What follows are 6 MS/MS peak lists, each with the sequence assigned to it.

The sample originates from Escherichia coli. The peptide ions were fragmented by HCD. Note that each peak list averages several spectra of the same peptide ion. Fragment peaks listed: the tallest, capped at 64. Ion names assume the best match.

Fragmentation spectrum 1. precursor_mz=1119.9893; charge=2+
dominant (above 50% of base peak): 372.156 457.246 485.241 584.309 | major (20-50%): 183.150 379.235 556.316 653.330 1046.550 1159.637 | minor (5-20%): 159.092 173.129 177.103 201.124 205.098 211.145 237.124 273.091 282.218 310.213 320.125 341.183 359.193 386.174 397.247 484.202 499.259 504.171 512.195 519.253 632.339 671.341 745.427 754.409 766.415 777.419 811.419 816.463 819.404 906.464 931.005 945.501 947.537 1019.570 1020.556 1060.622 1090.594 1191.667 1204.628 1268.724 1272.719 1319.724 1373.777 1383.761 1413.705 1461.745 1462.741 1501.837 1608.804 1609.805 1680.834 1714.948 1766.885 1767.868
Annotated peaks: 237.12 y2, 372.16 b3, 485.24 b4, 584.31 b5, 671.34 b6, 653.33 b6-H2O, 766.42 b7-H2O, 457.25 a4, 556.32 a5, 310.21 internal PIV, 320.13 internal DGF, 397.25 internal PIVS, 504.17 internal SDWD, 159.09 immonium W
Ranked matches:
1. Q[-17.0265]YPIVSIEDGLDESDWDGFA, probability 0.90
Backbone bonds with an ion: 5 of 19
Protein's organism: Escherichia coli

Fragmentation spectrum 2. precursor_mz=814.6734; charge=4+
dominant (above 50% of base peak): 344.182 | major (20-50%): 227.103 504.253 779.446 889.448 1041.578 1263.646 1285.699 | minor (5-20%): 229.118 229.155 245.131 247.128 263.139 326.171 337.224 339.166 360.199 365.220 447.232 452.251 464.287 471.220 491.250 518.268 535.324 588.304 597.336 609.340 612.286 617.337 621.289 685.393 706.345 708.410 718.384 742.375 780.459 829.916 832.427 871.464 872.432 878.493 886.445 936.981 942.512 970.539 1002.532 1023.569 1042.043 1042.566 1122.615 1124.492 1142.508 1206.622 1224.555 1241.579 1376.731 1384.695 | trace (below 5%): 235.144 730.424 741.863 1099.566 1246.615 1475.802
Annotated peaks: 447.23 y5, 504.25 y6, 617.34 y7, 718.38 y8, 832.43 y9, 889.45 y10, 1002.53 y11, 1206.62 y13, 1263.65 y14, 1376.73 y15, 1475.80 y16, 597.34 b5, 1142.51 b11, 1241.58 b12, 1246.62 y14-NH3, 942.51 y22-H2O^2+, 339.17 b3-NH3, 452.25 b4-NH3, 1124.49 b11-H2O, 1224.56 b12-NH3
Ranked matches:
1. QVQIQGGDDSNVIGAIGGAVLGGFLGNTIGGGTGR, probability 0.90
Backbone bonds with an ion: 14 of 34

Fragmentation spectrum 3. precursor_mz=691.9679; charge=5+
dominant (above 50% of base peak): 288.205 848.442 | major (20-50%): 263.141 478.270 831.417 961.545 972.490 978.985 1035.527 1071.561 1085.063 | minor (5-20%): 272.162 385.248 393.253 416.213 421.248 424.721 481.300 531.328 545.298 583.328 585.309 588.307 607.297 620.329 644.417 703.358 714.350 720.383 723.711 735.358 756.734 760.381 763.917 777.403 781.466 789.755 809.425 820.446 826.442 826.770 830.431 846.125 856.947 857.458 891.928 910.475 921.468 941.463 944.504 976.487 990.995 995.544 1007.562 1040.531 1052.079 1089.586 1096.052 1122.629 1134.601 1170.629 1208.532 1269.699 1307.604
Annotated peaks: 288.21 y2, 531.33 y4, 644.42 y5, 481.30 y8^2+, 763.92 y12^2+, 856.95 y14^2+, 921.47 y15^2+, 978.99 y16^2+, 1035.53 y17^2+, 1085.06 y18^2+, 723.71 y18^3+, 1134.60 y19^2+, 756.73 y19^3+, 789.76 y20^3+, 607.30 b5, 720.38 b6, 777.40 b7, 848.44 b8, 424.72 b8^2+, 1089.59 b10, 545.30 b10^2+, 703.36 b6-NH3, 760.38 b7-NH3, 830.43 b8-H2O, 831.42 b8-NH3, 416.21 b8-NH3^2+, 944.50 b9-NH3, 820.45 a8, 857.46 y14^2+ M+1
Ranked matches:
1. QNHINLGAIQVVVLDEADRMYDLGFIKDIR, probability 0.99
Backbone bonds with an ion: 16 of 29
Protein's organism: Escherichia coli

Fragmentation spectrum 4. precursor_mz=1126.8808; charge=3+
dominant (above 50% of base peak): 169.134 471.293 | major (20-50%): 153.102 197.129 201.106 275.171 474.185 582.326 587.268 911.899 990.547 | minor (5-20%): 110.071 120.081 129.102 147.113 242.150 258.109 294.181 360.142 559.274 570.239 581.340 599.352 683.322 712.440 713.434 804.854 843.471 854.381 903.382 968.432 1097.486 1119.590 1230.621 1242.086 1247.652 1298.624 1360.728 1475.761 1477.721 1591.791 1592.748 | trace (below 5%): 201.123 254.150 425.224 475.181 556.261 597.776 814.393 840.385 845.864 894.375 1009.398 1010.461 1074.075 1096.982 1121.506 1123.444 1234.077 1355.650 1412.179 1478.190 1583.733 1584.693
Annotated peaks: 147.11 y1, 275.17 y3, 471.29 y5, 599.35 y6, 712.44 y7, 843.47 y8, 990.55 y9, 1119.59 y10, 1247.65 y11, 1360.73 y12, 1475.76 y13, 1242.09 y23^2+, 1298.62 y24^2+, 1412.18 y26^2+, 1477.72 y27^2+, 197.13 b2, 294.18 b3, 425.22 b4, 556.26 b5, 129.10 y1-H2O, 201.12 y2-NH3, 582.33 y6-NH3, 1230.62 y11-NH3, 1121.51 b21-H2O^2+, 169.13 a2, 242.15 internal IQ, 254.15 internal PVG, 258.11 internal QE, 360.14 internal PMM, 474.19 internal PMMN, 587.27 internal PMMNI, 110.07 immonium H, 120.08 immonium F, 475.18 internal PMMN M+1, 713.43 y7 M+1
Ranked matches:
1. PVPMMNIINGGEHADNNVDIQEFMIQPVGAK, probability 0.98
Backbone bonds with an ion: 17 of 30
Protein's organism: Escherichia coli

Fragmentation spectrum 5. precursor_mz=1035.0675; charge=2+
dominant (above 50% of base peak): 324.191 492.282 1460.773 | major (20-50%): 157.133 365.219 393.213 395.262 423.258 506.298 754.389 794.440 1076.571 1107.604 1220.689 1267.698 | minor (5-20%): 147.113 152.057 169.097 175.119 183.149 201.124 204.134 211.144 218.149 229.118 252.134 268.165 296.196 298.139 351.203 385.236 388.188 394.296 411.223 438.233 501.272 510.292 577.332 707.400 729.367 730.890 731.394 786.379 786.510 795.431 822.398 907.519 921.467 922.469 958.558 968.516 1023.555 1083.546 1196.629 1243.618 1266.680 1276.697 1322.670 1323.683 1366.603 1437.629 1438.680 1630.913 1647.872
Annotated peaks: 147.11 y1, 218.15 y2, 786.51 y8, 958.56 y10, 1276.70 y13, 1460.77 y15, 730.89 y15^2+, 324.19 b3, 423.26 b4, 510.29 b5, 201.12 y2-NH3, 492.28 b5-H2O, 296.20 a3, 395.26 a4, 731.39 y15^2+ M+1
Ranked matches:
1. Q[-17.0265]LVVSVPSGNFGDLTAGLLAK, probability 0.90
Backbone bonds with an ion: 9 of 20
Protein's organism: Escherichia coli

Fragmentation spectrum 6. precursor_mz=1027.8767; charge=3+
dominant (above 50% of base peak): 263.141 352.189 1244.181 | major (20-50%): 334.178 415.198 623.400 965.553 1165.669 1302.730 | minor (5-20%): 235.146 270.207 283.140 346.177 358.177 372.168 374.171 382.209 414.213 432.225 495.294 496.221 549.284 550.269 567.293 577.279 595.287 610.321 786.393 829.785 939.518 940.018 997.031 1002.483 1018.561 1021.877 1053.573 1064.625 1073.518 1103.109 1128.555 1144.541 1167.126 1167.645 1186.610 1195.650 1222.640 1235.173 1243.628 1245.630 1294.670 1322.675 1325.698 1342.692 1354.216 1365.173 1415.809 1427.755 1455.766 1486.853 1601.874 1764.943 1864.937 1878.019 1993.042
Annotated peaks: 623.40 y5, 965.55 y9, 1064.63 y10, 1165.67 y11, 1302.73 y12, 1415.81 y13, 1486.85 y14, 1601.87 y15, 1764.94 y16, 1878.02 y17, 939.52 y17^2+, 1993.04 y18, 997.03 y18^2+, 1053.57 y19^2+, 1103.11 y20^2+, 1167.13 y22^2+, 1195.65 y23^2+, 1244.18 y24^2+, 1325.70 y25^2+, 1354.22 y26^2+, 1427.76 y27^2+, 432.23 b4, 595.29 b5, 1235.17 y24-H2O^2+, 358.18 b3-NH3, 414.21 b4-H2O, 415.20 b4-NH3, 577.28 b5-H2O, 567.29 a5, 1021.88 precursor-H2O^3+, 283.14 internal PGGA, 382.21 internal PGGAV, 495.29 internal PGGAVL, 940.02 y17^2+ M+1, 1167.65 y22^2+ M+1
Ranked matches:
1. QVFGYPGGAVLDIYDALHTVGGIDHVLVR, probability 0.99
Backbone bonds with an ion: 19 of 28
Protein's organism: Escherichia coli